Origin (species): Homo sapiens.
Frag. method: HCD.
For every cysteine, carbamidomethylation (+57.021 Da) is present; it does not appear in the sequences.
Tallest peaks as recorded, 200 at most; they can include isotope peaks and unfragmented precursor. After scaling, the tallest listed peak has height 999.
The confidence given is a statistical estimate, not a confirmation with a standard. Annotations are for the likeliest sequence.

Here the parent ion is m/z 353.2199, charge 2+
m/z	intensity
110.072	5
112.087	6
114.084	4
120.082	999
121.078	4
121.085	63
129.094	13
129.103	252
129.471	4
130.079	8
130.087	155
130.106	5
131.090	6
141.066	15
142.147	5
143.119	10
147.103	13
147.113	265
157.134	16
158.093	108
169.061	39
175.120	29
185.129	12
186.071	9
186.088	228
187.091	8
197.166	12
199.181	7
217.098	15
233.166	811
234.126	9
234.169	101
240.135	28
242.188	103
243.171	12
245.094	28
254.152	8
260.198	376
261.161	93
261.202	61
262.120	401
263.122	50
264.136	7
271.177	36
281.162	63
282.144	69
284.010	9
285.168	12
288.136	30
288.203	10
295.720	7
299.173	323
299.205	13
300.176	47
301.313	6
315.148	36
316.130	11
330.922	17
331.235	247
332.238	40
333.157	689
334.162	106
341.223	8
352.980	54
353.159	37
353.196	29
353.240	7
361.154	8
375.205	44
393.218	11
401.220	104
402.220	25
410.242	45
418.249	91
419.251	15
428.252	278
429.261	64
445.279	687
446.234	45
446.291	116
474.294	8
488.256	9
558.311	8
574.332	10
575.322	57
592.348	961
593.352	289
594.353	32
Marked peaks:
| m/z | ion |
|---|---|
| 120.082 | immonium F |
| 121.085 | immonium F iso1 |
| 129.103 | y1-H2O |
| 130.087 | y1-NH3 |
| 131.090 | y1-NH3 iso1 |
| 147.113 | y1 |
| 157.134 | internal AL-CO |
| 158.093 | internal NA-CO |
| 185.129 | internal AL |
| 186.088 | internal NA |
| 187.091 | internal NA iso1 |
| 233.166 | a2 |
| 234.126 | internal FN-CO |
| 234.169 | a2 iso1 |
| 242.188 | y2-H2O |
| 243.171 | y2-NH3 |
| 260.198 | y2 |
| 261.161 | b2 |
| 261.202 | y2 iso1 |
| 262.120 | internal FN |
| 263.122 | internal FN iso1 |
| 299.173 | internal NAL |
| 300.176 | internal NAL iso1 |
| 331.235 | y3 |
| 332.238 | y3 iso1 |
| 333.157 | internal FNA |
| 334.162 | internal FNA iso1 |
| 375.205 | b3 |
| 428.252 | y4-NH3 |
| 445.279 | y4 |
| 575.322 | y5-NH3 |
| 592.348 | y5 |
| 593.352 | y5 iso1 |
| 594.353 | y5 iso2 |
Matches:
1) LFNALK (prob. 0.75)
2) IFNAIK (prob. 0.15)
3) LFNAIK (prob. 0.05)
These differ only by I and L, which have the same mass.
Measured neutral mass: 704.425 Da